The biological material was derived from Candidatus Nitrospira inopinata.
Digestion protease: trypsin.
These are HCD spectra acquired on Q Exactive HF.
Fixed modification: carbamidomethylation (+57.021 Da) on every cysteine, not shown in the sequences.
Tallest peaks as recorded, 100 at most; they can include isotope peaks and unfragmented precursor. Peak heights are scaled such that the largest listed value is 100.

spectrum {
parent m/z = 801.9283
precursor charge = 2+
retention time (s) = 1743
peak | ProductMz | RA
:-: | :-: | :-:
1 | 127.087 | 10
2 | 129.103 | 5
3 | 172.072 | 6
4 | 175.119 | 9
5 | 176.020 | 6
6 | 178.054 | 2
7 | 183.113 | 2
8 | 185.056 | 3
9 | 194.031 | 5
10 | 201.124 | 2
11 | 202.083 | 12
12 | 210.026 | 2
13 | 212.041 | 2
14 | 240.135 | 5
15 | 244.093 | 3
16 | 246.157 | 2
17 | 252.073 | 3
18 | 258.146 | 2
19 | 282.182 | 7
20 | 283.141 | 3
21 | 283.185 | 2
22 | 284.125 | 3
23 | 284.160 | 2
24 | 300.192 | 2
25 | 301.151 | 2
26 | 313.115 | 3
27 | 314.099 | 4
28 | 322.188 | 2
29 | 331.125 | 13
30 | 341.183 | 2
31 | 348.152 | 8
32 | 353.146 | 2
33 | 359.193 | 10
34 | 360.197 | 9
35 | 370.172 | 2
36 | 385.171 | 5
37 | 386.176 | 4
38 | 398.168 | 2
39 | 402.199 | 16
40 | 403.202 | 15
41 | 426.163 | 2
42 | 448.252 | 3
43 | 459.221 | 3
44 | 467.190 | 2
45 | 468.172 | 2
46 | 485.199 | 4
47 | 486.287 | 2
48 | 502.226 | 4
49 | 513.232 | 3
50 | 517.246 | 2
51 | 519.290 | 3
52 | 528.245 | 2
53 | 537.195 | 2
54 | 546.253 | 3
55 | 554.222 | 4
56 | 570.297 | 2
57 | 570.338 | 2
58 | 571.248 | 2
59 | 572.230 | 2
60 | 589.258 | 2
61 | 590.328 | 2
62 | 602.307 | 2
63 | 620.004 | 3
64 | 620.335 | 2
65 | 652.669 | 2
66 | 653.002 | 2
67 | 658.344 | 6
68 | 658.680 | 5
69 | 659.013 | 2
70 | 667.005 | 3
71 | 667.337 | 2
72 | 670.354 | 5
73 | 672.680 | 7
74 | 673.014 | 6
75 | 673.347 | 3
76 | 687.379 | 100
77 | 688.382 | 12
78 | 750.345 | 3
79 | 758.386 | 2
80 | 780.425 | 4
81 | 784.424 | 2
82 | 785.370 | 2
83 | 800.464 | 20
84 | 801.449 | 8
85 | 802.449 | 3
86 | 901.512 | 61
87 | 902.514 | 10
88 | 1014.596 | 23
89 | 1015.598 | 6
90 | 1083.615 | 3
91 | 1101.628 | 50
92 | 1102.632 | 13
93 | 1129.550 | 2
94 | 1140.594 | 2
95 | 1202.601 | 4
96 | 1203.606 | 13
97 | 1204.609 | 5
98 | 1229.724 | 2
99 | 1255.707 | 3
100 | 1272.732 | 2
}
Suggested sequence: SNEK[Carbamyl]SITIPAATTAR, probability 90%
Mods: carbamylation on K4 | Formula: C66H115N21O25 | Theoretical neutral mass: 1601.8373 Da | Precursor mass error: +3.0 ppm | Explained intensity: 61% | Bond coverage: 12 of 14 | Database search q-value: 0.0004 | Protein: Isocitrate dehydrogenase [NADP] (idh, A0A0S4KL79) | Position in protein: 184-198 | Observed mass: 1601.842 Da
Assigned peaks:
m/z 175.119: y1
m/z 246.157: y2
m/z 448.252: y4
m/z 519.290: y5
m/z 590.328: y6
m/z 687.379: y7
m/z 901.512: y9
m/z 1014.596: y10
m/z 1101.628: y11
m/z 1272.732: y12
m/z 202.083: b2
m/z 331.125: b3
m/z 502.226: b4
m/z 589.258: b5
m/z 402.199: b7++
m/z 670.354: y7-NH3
m/z 1083.615: y11-H2O
m/z 1255.707: y12-NH3
m/z 185.056: b2-NH3
m/z 313.115: b3-H2O
m/z 314.099: b3-NH3
m/z 485.199: b4-NH3
m/z 571.248: b5-H2O
m/z 572.230: b5-NH3
m/z 183.113: int SI-H2O
m/z 201.124: int SI
m/z 240.135: int PAA
m/z 244.093: int NE
m/z 282.182: int IPA
m/z 283.141: int EK[Carbamyl]-H2O
m/z 301.151: int EK[Carbamyl]
m/z 341.183: int PAAT
m/z 283.185: int IPA 13C
m/z 688.382: y7 13C
m/z 902.514: y9 13C
m/z 1015.598: y10 13C
m/z 1102.632: y11 13C